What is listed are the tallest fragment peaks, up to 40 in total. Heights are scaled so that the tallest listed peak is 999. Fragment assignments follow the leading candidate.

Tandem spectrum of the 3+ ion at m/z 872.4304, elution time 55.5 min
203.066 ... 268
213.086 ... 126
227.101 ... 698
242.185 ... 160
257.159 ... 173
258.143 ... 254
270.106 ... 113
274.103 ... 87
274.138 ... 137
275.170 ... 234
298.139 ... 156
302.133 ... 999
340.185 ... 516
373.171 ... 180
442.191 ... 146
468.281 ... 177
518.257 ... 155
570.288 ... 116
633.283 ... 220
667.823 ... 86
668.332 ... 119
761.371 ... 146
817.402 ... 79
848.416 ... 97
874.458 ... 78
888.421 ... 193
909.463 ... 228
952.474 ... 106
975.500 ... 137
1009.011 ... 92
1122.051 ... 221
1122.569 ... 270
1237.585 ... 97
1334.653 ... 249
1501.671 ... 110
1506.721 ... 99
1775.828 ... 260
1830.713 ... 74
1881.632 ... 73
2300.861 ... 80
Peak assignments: 275.170 is y2 +QK; 518.257 is y4 +QD; 633.283 is y5 +D; 761.371 is y6 +K; 874.458 is y7 +L; 975.500 is y8 +T; 1122.569 is y9 +F; 1237.585 is y10 +D; 1334.653 is y11 +P; 667.823 is y11++; 1506.721 is y13 +TA; 1775.828 is y16 +PGD; 888.421 is y16++; 952.474 is y17++ +K; 1009.011 is y18++ +I; 1122.051 is y20++ +PE; 203.066 is b2 +SD; 302.133 is b3 +V; 373.171 is b4 +A; 257.159 is y2-H2O; 258.143 is y2-NH3; 274.138 is a3; 213.086 is int PD; 227.101 is int PE; 242.185 is int IK; 270.106 is int PGD; 274.103 is int GDT; 298.139 is int APE; 340.185 is int PEI; 442.191 is int PGDTA; 468.281 is int PEIK
Proposed peptides:
* SDVAPEIKPGDTAPDFTLKDQDQK: high, 99%
Mods: none; Elemental formula: C113H179N29O42; Theoretical neutral mass: 2614.2762 Da; Mass error: -2.6 ppm; Cleavages seen: 16 of 23; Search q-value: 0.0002; Protein match: Peroxiredoxin (bcp2, A0A0K2GIB3); Residues: 2-25; Organism: Nitrospira moscoviensis; Precursor neutral mass: 2614.269 Da; Order not shown by the fragments: S1-D2, P5-E6, P9-D11, T12-A13, Q21-D22, Q23-K24

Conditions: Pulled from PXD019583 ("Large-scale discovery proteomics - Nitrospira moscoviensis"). In terms of species, the sample is from Nitrospira moscoviensis. The digest was prepared with trypsin. The experiment used Q Exactive as its mass spectrometer.